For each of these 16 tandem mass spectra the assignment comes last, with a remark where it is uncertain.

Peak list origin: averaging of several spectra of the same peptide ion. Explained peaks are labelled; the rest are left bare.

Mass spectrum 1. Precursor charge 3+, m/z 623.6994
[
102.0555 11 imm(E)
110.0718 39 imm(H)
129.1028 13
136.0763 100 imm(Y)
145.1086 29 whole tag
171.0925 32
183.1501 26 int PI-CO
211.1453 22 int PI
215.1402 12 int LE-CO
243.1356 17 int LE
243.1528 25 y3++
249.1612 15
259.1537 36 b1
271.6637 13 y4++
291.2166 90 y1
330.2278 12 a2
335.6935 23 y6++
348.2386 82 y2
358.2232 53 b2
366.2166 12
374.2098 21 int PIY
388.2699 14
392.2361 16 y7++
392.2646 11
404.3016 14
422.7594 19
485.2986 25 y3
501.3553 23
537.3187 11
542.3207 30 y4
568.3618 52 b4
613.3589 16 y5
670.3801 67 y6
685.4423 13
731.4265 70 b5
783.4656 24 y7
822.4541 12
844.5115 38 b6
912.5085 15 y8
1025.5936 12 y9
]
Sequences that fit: {"[iTRAQ4plex]-NVPIYILEIGAGHGK[iTRAQ4plex]": "99%"}
Elemental formula: C81[13C]6H141N21[15N]2O22
Calculated mass: 1868.0764 Da
Explained intensity: 84%
Residues whose order the peaks leave open: P3-I4

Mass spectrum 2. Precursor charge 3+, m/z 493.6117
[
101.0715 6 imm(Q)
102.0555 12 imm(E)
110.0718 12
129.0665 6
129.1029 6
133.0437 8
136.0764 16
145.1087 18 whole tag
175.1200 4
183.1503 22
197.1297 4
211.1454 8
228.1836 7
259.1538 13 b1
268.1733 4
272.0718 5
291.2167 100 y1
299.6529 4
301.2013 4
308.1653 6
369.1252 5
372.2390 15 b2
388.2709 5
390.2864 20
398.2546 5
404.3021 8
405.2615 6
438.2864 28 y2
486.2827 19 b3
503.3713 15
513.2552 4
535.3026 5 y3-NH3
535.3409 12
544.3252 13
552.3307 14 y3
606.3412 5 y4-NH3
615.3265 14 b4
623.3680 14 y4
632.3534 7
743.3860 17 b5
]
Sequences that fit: {"[iTRAQ4plex]-NINEQIANFK[iTRAQ4plex]": "99%"}
Elemental formula: C60[13C]6H107N17[15N]2O19
Calculated mass: 1477.8133 Da
Explained intensity: 57%
Residues whose order the peaks leave open: none

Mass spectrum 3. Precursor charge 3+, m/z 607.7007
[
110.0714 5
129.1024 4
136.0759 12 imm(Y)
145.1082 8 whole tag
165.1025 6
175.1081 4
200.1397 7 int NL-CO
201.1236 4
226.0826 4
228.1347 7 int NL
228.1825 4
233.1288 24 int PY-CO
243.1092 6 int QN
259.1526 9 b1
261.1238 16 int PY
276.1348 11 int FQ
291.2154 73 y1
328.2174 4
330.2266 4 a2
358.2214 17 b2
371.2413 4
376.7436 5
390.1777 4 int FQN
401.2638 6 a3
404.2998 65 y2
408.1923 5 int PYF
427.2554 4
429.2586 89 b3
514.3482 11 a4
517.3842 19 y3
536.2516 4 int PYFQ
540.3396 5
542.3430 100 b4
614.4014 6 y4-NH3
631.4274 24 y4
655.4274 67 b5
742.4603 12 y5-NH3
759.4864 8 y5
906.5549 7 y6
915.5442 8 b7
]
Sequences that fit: {"[iTRAQ4plex]-NVAILPYFQNLLK[iTRAQ4plex]": "99%"}
Elemental formula: C82[13C]6H141N19[15N]2O20
Calculated mass: 1820.0804 Da
Explained intensity: 92%
Residues whose order the peaks leave open: P6-Y7

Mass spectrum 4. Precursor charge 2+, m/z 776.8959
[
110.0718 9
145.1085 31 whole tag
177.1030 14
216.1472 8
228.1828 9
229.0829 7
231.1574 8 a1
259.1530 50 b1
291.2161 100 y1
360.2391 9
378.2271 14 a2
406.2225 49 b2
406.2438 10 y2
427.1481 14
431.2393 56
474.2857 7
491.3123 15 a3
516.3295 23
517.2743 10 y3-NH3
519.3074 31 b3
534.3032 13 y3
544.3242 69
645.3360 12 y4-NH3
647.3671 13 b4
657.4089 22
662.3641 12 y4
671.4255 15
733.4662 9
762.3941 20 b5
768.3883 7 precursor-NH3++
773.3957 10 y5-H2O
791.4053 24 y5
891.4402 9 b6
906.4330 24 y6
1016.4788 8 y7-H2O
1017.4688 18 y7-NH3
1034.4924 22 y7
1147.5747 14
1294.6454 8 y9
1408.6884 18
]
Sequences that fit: {"[iTRAQ4plex]-NFIQDEQQDK[iTRAQ4plex]": "99%"}
Elemental formula: C61[13C]6H105N17[15N]2O23
Calculated mass: 1551.7773 Da
Explained intensity: 63%
Residues whose order the peaks leave open: none

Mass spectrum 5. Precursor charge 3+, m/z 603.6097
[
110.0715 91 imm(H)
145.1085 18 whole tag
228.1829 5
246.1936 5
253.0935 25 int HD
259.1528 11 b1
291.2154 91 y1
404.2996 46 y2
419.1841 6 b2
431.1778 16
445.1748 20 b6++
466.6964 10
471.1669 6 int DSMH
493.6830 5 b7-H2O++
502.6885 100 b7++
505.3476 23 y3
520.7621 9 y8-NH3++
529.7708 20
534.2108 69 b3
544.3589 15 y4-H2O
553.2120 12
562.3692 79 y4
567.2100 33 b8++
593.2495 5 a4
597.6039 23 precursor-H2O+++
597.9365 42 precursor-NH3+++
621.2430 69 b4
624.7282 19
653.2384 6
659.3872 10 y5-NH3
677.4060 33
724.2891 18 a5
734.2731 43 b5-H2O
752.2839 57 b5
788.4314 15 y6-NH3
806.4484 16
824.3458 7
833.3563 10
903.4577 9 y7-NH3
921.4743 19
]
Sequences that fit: {"[iTRAQ4plex]-NC[Carbamidomethyl]DSMHDENGTLK[iTRAQ4plex]": "99%"}
Elemental formula: C66[13C]6H117N21[15N]2O27S2
Calculated mass: 1807.8073 Da
Explained intensity: 84%
Residues whose order the peaks leave open: none

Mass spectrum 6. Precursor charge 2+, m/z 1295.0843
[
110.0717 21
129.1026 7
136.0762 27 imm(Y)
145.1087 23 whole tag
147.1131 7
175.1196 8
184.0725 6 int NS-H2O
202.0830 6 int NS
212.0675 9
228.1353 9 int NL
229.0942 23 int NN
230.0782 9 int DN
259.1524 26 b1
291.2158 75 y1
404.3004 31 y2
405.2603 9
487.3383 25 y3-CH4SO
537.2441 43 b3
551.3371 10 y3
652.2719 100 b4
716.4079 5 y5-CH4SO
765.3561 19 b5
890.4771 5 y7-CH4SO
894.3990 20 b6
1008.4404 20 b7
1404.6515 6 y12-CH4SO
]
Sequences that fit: {"[iTRAQ4plex]-NYDDIENLGDNNNSSNDM[Oxidation]LK[iTRAQ4plex]": "90%"}
Elemental formula: C99[13C]6H165N29[15N]2O43S
Calculated mass: 2588.1540 Da
Explained intensity: 89%
Residues whose order the peaks leave open: Y2-D3, L8-D17

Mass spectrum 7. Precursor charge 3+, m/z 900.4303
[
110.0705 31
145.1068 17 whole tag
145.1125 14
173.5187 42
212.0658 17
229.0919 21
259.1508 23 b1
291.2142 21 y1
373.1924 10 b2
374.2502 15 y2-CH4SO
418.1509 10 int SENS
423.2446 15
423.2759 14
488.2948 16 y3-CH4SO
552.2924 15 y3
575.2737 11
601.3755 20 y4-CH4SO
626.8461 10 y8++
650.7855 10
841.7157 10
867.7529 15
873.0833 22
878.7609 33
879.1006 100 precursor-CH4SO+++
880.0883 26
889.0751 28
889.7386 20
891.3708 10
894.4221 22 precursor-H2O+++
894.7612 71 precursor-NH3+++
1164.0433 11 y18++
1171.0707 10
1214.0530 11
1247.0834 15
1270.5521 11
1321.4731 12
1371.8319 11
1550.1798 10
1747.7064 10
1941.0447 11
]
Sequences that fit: {"[iTRAQ4plex]-NNSNNSNNNNSENSNK[iTRAQ4plex]LNM[Oxidation]K[iTRAQ4plex]": "90%"}
Elemental formula: C96[13C]9H175N36[15N]3O42S
Calculated mass: 2698.2691 Da
Explained intensity: 45%
Residues whose order the peaks leave open: S3-E12, N13-L17, N18-M19

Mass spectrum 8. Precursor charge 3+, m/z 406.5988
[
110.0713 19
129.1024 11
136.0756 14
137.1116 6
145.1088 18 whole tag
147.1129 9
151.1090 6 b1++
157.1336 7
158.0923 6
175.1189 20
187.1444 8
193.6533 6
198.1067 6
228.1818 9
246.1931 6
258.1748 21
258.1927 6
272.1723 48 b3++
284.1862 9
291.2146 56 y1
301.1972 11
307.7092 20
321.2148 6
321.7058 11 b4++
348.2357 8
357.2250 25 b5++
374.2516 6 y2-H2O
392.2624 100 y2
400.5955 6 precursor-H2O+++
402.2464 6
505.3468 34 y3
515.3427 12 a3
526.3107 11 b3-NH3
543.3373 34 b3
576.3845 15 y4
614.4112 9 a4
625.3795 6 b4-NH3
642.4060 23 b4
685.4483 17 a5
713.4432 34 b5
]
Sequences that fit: {"[iTRAQ4plex]-RIEVALTK[iTRAQ4plex]": "99%"}
Elemental formula: C49[13C]6H100N14[15N]2O14
Calculated mass: 1216.7747 Da
Explained intensity: 69%
Protein: Dipeptidyl aminopeptidase 1 (DPAP1, Q8IIJ9)
Residues whose order the peaks leave open: I2-E3

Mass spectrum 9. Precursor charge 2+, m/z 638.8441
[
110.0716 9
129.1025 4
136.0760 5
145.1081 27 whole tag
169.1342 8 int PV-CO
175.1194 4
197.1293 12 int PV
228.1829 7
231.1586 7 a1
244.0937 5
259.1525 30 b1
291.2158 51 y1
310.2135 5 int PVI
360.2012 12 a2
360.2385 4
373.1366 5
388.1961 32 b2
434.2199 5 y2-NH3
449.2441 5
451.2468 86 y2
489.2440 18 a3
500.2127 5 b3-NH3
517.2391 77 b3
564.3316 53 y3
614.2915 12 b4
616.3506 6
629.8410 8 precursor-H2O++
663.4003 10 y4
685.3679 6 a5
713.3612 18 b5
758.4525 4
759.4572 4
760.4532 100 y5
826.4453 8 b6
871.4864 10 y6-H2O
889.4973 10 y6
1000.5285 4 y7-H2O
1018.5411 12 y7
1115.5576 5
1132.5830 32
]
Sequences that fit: {"[iTRAQ4plex]-NEEPVIC[Carbamidomethyl]K[iTRAQ4plex]": "99%"}
Elemental formula: C49[13C]6H93N13[15N]2O17S
Calculated mass: 1275.6737 Da
Explained intensity: 86%
Protein: Surface protein P113 (P113, Q8ILP3)
Residues whose order the peaks leave open: none

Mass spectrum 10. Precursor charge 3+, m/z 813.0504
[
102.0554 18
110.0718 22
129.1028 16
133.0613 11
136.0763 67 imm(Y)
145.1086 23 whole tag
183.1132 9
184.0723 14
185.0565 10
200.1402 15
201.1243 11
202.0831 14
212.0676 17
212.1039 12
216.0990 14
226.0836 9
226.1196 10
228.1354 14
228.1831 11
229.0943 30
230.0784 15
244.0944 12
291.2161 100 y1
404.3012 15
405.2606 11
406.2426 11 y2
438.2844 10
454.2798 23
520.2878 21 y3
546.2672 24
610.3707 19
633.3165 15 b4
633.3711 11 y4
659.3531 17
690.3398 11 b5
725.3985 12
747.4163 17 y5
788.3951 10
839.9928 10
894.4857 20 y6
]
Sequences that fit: {"[iTRAQ4plex]-NTC[Carbamidomethyl]LGSNNM[Oxidation]YDIFNLNDK[iTRAQ4plex]": "90%"}
Elemental formula: C97[13C]6H161N27[15N]2O35S2
Calculated mass: 2436.1293 Da
Explained intensity: 40%
Residues whose order the peaks leave open: N1-L4, S6-I12

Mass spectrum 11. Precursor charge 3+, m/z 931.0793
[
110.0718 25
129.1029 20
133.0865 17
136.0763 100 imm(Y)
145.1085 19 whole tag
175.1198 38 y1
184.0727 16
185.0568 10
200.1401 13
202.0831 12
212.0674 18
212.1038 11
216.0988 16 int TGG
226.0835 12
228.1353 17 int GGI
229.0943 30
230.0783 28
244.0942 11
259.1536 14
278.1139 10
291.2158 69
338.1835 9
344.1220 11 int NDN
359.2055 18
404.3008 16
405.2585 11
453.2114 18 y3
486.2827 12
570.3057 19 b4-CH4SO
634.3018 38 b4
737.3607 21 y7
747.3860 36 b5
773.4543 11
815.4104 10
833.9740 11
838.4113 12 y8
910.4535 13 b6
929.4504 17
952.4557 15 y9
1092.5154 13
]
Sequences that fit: {"[iTRAQ4plex]-M[Oxidation]INDLYNDNINDDENTGGGIYDR": "90%"}
Elemental formula: C112[13C]3H175N32[15N]O46S
Calculated mass: 2790.2161 Da
Explained intensity: 46%
Residues whose order the peaks leave open: M1-D4, N7-E14, G17-I20, Y21-D22

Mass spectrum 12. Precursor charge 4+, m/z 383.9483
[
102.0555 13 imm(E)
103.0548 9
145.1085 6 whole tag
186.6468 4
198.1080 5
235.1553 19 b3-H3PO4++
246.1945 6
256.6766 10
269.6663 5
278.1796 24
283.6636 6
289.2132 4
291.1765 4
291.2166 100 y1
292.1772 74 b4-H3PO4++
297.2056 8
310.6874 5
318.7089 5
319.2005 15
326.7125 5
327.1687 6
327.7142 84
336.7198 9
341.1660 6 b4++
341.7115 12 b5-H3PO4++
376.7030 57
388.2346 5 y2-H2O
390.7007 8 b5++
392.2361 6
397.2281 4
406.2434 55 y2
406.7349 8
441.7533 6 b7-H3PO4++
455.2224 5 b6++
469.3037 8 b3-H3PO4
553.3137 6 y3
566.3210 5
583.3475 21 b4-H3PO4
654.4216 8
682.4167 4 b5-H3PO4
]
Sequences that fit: {"[iTRAQ4plex]-RVS[Phospho]NVEAFDK[iTRAQ4plex]": "99%"}
Elemental formula: C58[13C]6H106N17[15N]2O22P
Calculated mass: 1531.7639 Da
Explained intensity: 53%
Protein: Myosin-A (MyoA, Q8IDR3)
Residues whose order the peaks leave open: R1-N4

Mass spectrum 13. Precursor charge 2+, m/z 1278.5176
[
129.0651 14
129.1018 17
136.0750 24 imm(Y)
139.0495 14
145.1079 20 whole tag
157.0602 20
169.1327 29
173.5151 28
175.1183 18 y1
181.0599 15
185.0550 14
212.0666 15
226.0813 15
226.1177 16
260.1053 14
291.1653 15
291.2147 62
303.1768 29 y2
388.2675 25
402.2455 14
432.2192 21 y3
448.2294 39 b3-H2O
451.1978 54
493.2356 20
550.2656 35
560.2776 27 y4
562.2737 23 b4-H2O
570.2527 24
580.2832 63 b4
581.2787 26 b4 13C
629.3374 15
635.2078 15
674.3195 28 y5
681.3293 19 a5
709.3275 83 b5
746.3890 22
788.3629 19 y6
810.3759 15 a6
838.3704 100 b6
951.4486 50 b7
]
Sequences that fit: {"[iTRAQ4plex]-SFSNEEINT[Phospho]DDEYNNQEQR": "60%", "[iTRAQ4plex]-SFSNEEINTDDEY[Phospho]NNQEQR": "40%"}
Same sequence; the site is what is uncertain.

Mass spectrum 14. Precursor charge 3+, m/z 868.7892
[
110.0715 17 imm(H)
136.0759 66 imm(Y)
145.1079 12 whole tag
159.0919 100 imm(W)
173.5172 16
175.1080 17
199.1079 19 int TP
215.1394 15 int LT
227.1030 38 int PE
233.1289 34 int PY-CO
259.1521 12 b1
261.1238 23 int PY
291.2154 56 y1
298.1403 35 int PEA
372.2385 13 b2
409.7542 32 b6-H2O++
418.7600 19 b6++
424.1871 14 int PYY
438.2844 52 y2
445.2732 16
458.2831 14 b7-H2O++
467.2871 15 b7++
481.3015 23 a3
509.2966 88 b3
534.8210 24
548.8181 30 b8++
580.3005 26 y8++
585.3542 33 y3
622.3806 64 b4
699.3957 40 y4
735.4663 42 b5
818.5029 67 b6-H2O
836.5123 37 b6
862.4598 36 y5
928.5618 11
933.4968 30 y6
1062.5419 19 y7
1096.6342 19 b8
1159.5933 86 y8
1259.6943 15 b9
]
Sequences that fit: {"[iTRAQ4plex]-NIHILTPYYWPEAYNFFK[iTRAQ4plex]": "99%"}
Elemental formula: C124[13C]6H178N26[15N]2O29
Calculated mass: 2603.3457 Da
Explained intensity: 94%
Residues whose order the peaks leave open: none

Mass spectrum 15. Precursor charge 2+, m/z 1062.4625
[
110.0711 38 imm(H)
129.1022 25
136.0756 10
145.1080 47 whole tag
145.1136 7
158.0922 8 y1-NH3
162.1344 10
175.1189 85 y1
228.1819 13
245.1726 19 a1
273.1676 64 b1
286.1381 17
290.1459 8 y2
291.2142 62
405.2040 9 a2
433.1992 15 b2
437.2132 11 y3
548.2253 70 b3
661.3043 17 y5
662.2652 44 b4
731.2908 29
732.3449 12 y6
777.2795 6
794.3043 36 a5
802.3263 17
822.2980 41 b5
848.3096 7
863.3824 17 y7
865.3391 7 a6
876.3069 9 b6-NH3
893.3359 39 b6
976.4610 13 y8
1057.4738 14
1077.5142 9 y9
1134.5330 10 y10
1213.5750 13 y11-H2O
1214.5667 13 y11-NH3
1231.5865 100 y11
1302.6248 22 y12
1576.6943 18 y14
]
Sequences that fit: {"[iTRAQ4plex]-QC[Carbamidomethyl]DNC[Carbamidomethyl]APGTLMASHFDR": "99%"}
Elemental formula: C83[13C]3H134N27[15N]O29S3
Calculated mass: 2122.9105 Da
Explained intensity: 78%
Residues whose order the peaks leave open: S13-H14

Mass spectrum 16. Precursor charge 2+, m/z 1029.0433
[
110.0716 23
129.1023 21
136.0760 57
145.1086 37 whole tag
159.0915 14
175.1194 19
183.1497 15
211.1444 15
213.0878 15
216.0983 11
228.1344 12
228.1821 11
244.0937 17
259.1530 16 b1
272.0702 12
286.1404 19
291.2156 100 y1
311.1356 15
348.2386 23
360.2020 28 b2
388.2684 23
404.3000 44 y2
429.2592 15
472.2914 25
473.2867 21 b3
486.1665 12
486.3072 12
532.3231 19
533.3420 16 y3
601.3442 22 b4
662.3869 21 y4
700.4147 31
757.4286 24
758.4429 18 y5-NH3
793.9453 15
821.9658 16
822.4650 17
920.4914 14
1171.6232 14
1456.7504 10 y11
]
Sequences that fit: {"[iTRAQ4plex]-NTIQGFDTNFIEELK[iTRAQ4plex]": "99%"}
Elemental formula: C87[13C]6H145N21[15N]2O29
Calculated mass: 2056.0721 Da
Explained intensity: 38%
Residues whose order the peaks leave open: G5-I11

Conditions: Species of origin: Plasmodium falciparum. MS/MS fragmentation: HCD.